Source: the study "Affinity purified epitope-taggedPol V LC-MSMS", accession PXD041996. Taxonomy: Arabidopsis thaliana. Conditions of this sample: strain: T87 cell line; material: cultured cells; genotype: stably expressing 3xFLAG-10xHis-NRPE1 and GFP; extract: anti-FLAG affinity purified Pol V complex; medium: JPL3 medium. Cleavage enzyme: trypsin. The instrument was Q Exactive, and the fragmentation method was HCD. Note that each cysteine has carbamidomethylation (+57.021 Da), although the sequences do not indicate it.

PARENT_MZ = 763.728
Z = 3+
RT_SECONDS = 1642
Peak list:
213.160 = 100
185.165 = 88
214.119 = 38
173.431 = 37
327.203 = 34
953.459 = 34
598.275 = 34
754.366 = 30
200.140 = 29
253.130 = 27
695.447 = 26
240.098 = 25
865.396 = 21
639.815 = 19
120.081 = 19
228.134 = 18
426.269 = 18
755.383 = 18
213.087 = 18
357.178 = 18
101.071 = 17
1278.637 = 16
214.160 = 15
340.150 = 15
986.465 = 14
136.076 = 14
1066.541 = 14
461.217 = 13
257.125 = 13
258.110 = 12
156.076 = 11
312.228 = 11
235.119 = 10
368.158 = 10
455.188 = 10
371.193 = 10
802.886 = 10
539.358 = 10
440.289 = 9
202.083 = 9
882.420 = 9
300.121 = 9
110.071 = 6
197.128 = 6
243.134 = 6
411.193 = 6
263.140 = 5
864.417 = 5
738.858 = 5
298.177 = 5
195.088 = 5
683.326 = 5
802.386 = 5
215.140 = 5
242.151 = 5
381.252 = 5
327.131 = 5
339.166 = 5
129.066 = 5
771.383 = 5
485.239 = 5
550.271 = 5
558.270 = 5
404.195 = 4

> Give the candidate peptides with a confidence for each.
VLVNIEQQSPDIAQGVHGHFT
P(correct): 99%

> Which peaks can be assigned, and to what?
101.071 imm. Q, 110.071 imm. H, 120.081 imm. F, 185.165 a2, 195.088 int(HG), 200.140 int(NI-CO), 213.087 int(PD), 213.160 b2, 214.119 int(VN), 215.140 int(IE-CO), 228.134 int(NI), 240.098 int(EQ-H2O), 243.134 int(IE), 257.125 int(QQ), 258.110 int(EQ), 300.121 int(SPD), 312.228 b3, 327.203 int(LVN), 339.166 int(NIE-H2O), 357.178 int(NIE), 371.193 int(IEQ), 404.195 y3, 426.269 b4, 440.289 int(LVNI), 461.217 y4, 485.239 int(NIEQ), 539.358 b5, 598.275 y5, 639.815 y12++, 683.326 y13++, 738.858 y14-NH3++, 754.366 y7, 802.386 y15-H2O++, 802.886 y15-NH3++, 864.417 y8-H2O, 865.396 y8-NH3, 882.420 y8, 953.459 y9, 1066.541 y10, 1278.637 y12

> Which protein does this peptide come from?
S-adenosylmethionine synthase 1 (SAM1, P23686), residues 92 to 112; it is shared, with other genes numbering 4.

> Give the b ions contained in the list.
b2, b3, b4 and b5.

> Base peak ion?
That's b2 at m/z 213.160, in other words the first 2 residues (VL), charge 1+.

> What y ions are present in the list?
y3, y4, y5, y7, y8, y9, y10, y12 and y13.